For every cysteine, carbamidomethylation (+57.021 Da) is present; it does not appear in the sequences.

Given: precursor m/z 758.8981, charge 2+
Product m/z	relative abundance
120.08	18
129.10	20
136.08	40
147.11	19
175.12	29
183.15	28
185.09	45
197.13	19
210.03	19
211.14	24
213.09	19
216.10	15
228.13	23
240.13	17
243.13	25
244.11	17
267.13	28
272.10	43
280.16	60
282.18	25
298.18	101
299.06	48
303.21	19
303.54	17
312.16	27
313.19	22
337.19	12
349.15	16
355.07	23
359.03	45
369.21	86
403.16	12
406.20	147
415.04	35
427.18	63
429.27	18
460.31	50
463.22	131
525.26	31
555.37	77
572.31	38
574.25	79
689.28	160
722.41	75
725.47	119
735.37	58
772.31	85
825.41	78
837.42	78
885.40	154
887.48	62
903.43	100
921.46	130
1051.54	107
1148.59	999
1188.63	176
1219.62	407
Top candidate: SPIAPDVDFDTLVK, almost certain
Elemental formula: C69H109N15O23
Error: -0.3 ppm
Explained intensity: 56%
Cleavages seen: 8 of 13
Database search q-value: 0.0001
Protein match: Uncharacterized protein (CHLRE_06g269950v5, A8HW56)
Location: 671-684
Species: Chlamydomonas reinhardtii
Precursor neutral mass: 1515.782 Da
Order not fixed by the main ion series: S1-P2, D6-V7, F9-D10, T11-V13
What each peak is:
y1 147.11
y4 460.31
y6 722.41
y7 837.42
y9 1051.54
y10 1148.59
y11 1219.62
b2 185.09
b3 298.18
b4 369.21
y1-H2O 129.10
b3-H2O 280.16
int PI-CO 183.15
int PI 211.14
int PD 213.09
int PIA 282.18
int PDV 312.16
int PDVD 427.18
int PDVDF 574.25
int PDVDFD 689.28
imm F 120.08

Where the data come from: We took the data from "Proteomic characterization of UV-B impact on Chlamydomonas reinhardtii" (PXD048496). The sample was obtained from Chlamydomonas reinhardtii. Experimental condition: material: cells, membrane-enriched pellet; treatment: control (UV-B blocked); time: 16 h; medium: High Salt Medium. Proteins were subjected to digestion with trypsin. Analysis was carried out on Q Exactive HF.